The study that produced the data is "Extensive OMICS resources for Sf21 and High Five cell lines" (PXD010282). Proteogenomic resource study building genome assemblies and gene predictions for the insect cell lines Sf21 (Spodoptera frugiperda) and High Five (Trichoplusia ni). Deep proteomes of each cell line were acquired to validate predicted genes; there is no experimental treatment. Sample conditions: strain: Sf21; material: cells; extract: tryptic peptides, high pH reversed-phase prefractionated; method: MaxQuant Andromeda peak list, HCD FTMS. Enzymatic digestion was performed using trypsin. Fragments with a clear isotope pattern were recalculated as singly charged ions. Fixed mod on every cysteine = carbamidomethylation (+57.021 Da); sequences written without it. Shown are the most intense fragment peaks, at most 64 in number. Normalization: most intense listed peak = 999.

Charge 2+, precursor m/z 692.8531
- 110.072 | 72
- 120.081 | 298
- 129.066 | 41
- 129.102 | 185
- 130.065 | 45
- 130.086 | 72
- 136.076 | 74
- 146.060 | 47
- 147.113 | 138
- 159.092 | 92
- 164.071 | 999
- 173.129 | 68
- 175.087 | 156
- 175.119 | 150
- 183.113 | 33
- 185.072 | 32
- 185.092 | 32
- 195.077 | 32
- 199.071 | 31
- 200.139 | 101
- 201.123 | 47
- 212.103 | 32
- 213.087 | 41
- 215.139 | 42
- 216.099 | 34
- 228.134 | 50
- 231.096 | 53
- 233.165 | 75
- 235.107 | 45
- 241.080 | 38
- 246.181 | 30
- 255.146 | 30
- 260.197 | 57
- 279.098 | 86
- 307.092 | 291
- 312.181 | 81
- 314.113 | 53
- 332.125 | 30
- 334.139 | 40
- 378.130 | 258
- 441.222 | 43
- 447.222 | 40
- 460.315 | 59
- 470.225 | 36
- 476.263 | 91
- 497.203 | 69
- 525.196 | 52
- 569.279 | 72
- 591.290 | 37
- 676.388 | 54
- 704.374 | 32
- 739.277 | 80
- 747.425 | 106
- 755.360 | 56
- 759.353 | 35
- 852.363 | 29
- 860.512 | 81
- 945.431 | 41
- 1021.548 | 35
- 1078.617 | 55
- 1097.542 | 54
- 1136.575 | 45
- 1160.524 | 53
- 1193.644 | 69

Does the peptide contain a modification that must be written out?
Yes, it is modified: formylation on the N-terminus.

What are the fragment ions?
120.081 imm. F | 129.102 y1-H2O | 130.086 y1-NH3 | 136.076 imm. Y | 147.113 y1 | 164.071 a1 | 173.129 internal-SL-CO | 183.113 internal-SL-H2O | 201.123 internal-SL | 260.197 y2 | 279.098 a2 | 307.092 b2 | 334.139 internal-DAF | 378.130 b3 | 447.222 internal-DAFL | 460.315 y4 | 497.203 a4 | 525.196 b4 | 676.388 y6 | 747.425 y7 | 860.512 y8 | 1078.617 y10 | 1193.644 y11

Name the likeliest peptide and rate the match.
[Formyl]-YDAFLASESLIK (very likely)

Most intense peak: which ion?
Assignment for m/z 164.071: a1, i.e. the first residue (Y), charge 1+, minus CO.

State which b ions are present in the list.
b2, b3 and b4.